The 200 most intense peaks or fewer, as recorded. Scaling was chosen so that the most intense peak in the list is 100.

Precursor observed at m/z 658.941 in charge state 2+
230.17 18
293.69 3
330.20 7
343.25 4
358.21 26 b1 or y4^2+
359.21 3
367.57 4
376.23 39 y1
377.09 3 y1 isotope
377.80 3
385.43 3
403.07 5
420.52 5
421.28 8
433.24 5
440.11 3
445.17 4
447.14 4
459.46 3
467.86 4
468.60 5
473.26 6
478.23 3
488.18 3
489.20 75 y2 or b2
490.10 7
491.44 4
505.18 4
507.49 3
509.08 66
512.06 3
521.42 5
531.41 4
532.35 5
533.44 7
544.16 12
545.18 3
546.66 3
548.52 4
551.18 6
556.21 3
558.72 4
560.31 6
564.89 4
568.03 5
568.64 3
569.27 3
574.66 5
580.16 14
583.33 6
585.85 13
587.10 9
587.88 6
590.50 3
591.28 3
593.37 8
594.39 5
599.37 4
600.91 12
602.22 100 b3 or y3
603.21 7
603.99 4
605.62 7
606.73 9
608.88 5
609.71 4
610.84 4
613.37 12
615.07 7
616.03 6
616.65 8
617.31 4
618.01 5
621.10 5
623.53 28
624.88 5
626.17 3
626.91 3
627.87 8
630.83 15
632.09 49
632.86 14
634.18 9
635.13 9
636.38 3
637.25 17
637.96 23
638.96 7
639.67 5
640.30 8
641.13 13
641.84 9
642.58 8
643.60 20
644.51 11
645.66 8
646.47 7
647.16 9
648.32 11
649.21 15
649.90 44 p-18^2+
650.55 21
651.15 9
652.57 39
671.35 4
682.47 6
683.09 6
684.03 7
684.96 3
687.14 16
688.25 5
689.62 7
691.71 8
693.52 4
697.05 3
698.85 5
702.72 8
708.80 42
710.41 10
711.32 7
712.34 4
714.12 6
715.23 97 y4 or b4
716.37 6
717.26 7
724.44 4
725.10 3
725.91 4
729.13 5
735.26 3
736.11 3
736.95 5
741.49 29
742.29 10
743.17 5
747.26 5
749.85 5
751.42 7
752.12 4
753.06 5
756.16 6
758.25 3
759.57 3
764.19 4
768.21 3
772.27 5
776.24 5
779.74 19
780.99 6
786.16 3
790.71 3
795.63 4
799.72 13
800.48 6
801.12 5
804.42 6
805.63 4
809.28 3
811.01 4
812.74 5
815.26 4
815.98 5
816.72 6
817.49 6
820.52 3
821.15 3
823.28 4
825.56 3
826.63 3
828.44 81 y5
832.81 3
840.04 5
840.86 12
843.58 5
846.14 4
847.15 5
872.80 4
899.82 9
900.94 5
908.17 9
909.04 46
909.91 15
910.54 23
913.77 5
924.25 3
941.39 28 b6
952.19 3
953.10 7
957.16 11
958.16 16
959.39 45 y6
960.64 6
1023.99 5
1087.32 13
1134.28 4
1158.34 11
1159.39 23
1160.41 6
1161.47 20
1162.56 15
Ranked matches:
  [TMT6plex]-QMLLILK[TMT6plex] | 90%
PTMs: a TMT 6/10/11-plex tag on the N-terminus and a TMT 6/10/11-plex tag on K7
Elemental formula: C56[13C]8H115N11[15N]2O13S
Cleavages seen: 3 of 6
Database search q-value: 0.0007
Organism: Mus musculus
Observed mass: 1315.867 Da
Residues whose order the peaks leave open: none

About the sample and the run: The sample is from Mus musculus. The protein sample was treated with trypsin for digestion. Fragmented by CID. Fragment m/z values are accurate only to about 0.5.